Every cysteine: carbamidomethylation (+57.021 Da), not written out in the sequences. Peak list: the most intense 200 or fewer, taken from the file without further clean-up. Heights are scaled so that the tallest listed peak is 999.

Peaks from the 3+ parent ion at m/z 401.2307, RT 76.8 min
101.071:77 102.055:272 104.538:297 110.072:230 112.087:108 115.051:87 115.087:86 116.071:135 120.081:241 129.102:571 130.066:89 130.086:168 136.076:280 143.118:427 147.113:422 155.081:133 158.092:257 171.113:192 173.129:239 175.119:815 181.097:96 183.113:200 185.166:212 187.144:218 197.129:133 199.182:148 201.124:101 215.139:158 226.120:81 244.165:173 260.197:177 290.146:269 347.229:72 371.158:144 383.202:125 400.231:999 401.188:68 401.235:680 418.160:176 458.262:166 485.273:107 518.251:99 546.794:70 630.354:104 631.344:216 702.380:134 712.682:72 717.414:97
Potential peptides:
1. KLGGELEQSLK | good, 90%
Monoisotopic mass: 1200.6714 Da
Precursor mass error: -0.9 ppm
Backbone bonds with an ion: 4 of 10
Source protein: Tripartite tricarboxylate transporter family receptor (L490_5090, A0ABR4RIC6)
Residues: 265-275
Taxon: Bordetella bronchiseptica
Observed mass: 1200.670 Da
Order not shown by the fragments: K1-E5, L6-Q8
Peak annotations: 101.071 imm. Q, 102.055 imm. E, 129.102 y1-H2O, 130.086 y1-NH3, 147.113 y1, 260.197 y2, 347.229 y3, 458.262 y4-NH3, 485.273 b5, 717.414 y6

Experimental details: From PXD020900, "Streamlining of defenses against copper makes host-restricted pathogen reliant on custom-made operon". The sample was obtained from Bordetella bronchiseptica. Sample details: material: cells; medium: Stainer-Scholte medium. The peptides result from digestion with trypsin. The instrument in this experiment was Q Exactive.